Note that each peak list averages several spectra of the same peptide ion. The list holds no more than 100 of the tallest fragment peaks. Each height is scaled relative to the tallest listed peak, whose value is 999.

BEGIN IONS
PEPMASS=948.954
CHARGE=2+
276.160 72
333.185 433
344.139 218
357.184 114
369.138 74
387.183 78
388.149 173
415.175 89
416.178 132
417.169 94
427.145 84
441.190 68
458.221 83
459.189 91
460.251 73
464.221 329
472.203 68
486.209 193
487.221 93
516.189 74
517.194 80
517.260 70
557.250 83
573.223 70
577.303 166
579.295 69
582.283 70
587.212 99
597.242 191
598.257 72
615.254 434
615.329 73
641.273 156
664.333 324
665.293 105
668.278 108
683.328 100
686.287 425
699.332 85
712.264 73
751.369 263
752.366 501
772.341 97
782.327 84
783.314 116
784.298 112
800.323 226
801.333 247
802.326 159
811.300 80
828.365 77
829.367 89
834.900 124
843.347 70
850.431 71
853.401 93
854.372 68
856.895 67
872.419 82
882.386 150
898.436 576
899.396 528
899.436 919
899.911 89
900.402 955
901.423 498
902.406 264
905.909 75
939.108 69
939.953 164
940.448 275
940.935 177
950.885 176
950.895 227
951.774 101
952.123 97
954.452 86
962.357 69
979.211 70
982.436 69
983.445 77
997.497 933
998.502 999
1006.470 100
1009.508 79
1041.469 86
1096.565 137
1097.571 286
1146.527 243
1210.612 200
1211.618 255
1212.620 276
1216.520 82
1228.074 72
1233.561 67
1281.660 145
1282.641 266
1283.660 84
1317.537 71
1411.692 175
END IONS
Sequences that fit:
1) VEDAAEAN(+0.98)VVFSSLMGTR | very high
Chemical formula: C80H129N21O30S; Calculated monoisotopic mass: 1895.8935 Da; Intensity explained: 61%
Annotated peaks: 276.160 is y2, 333.185 is y3, 344.139 is b3, 387.183 is a4, 415.175 is b4, 458.221 is a5, 464.221 is y4, 486.209 is b5, 487.221 is b5 M+1, 577.303 is y5, 597.242 is b6-H2O, 615.254 is b6, 664.333 is y6, 668.278 is b7-H2O, 686.287 is b7, 751.369 is y7, 783.314 is b8-H2O, 784.298 is b8-NH3, 801.333 is b8, 802.326 is b8 M+1, 834.900 is y16 2+, 882.386 is b9-H2O, 898.436 is y8, 899.436 is y17 2+, 900.402 is b9, 939.953 is prec-H2O 2+, 940.448 is prec-NH3 2+, 940.935 is prec-NH3 2+ M+1, 982.436 is b10-NH3, 983.445 is b10-NH3 M+1, 997.497 is y9, 998.502 is y9 M+1, 1096.565 is y10, 1146.527 is b11, 1211.618 is y11, 1212.620 is y11 M+1, 1216.520 is b12-NH3, 1233.561 is b12, 1282.641 is y12, 1283.660 is y12 M+1, 1411.692 is y13

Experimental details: Sampled organism(s): Zea mays. Ions fragmented via CID.